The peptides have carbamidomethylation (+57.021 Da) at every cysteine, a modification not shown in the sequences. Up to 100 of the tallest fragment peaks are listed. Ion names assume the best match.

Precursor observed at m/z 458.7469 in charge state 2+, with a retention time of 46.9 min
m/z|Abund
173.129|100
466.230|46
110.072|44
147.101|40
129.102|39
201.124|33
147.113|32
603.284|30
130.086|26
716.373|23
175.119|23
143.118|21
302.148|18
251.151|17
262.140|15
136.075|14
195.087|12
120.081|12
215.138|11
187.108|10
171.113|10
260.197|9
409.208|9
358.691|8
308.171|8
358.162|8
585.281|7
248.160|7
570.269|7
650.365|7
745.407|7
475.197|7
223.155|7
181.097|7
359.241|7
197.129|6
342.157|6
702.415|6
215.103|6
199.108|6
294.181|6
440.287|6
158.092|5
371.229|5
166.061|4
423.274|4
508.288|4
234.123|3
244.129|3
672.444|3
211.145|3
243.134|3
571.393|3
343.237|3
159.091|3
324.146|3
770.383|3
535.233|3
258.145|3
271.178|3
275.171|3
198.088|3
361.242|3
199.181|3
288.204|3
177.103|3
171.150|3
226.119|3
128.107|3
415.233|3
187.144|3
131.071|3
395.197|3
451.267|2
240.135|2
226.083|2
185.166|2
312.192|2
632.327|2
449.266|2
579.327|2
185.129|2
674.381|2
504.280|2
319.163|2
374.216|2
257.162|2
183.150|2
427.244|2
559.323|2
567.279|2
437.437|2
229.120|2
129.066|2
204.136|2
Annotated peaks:
  147.113 y1 +K
  262.140 y2 +D
  409.208 y3 +F
  466.230 y4 +G
  603.284 y5 +H
  302.148 y5^2+
  716.373 y6 +L
  358.691 y6^2+
  415.233 y7^2+ +L
  201.124 b2 +SL
  451.267 b4 +LH
  508.288 b5 +G
  770.383 b7 +FD
  129.102 y1-H2O
  130.086 y1-NH3
  244.129 y2-H2O
  585.281 y5-H2O
  173.129 a2
  423.274 a4
  195.087 HG internal
  223.155 LH-CO internal
  251.151 LH internal
  308.171 LHG internal
  342.157 HGF internal
  110.072 immonium H
  120.081 immonium F
Assignment: SLLHGFDK 0.99
PTMs: none; Elemental formula: C42H65N11O12; Intensity explained: 59%; Protein's organism: Solanum lycopersicum; Observed mass: 915.479 Da

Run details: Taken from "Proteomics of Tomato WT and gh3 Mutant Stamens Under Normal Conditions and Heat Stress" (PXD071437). The specimen is from Solanum lycopersicum. Sample details: strain: Micro-Tom; material: stamens from 10 mm floral buds. The digesting enzyme was trypsin. Instrument for these spectra: Q Exactive.